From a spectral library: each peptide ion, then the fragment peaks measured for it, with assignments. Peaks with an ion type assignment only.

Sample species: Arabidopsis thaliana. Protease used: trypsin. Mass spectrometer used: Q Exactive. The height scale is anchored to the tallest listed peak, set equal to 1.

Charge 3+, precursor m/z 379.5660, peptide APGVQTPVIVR
141.10;0.105 a2
169.10;0.083 b2
175.12;0.490 y1
226.12;0.087 b3
257.16;0.121 y2-NH3
274.19;0.283 y2
292.20;0.115 y5(2+)
297.19;0.197 a4
310.21;0.075 int PVI
325.19;0.155 b4
382.21;0.195 int PGVQ
387.27;1.000 y3
453.25;0.129 b5
486.34;0.582 y4
536.29;0.137 b6-H2O
554.30;0.167 b6
583.40;0.778 y5
Posterior probability: 0.99